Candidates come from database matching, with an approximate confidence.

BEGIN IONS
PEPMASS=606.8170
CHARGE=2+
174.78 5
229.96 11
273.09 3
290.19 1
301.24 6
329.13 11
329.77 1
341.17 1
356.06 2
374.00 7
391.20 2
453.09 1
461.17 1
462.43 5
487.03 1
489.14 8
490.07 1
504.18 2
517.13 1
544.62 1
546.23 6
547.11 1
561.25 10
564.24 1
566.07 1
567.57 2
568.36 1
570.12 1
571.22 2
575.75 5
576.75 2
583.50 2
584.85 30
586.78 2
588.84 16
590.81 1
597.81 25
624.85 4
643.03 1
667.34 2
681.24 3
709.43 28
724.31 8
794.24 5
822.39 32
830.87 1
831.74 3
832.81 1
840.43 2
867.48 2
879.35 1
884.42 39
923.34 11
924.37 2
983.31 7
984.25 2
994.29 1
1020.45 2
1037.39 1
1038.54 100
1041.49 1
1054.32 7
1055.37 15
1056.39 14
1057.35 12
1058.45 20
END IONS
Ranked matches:
* [TMT6plex]-VC[Carbamidomethyl]GYITDR (prob. 99%)
PTMs: a TMT 6/10/11-plex tag on the N-terminus and carbamidomethylation on C2; Chemical formula: C49[13C]4H86N13[15N]O16S; Precursor error: +1.9 ppm; Cleavages seen: 7 of 7; Species: Saccharomyces cerevisiae; Order not shown by the fragments: none
Peak labels:
y2-NH3 273.09
a1 301.24
b1 329.13
y3-NH3 374.00
y3 391.20
b2 489.14
b2 13C 490.07
y4 504.18
b3 546.23
b3 13C 547.11
precursor-H2O^2 597.81
y5 667.34
a4 681.24
b4 709.43
y6 724.31
b5 822.39
y7 884.42
b6 923.34
b6 13C 924.37
b7 1038.54

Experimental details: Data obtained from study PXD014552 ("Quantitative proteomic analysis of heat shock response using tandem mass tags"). Biological source: Saccharomyces cerevisiae. Sample details: run type: fraction series; method: TMT 2-plex, multinotch SPS-MS3, Orbitrap Fusion; fraction: fraction 15. Fragment m/z values are accurate only to about 0.5.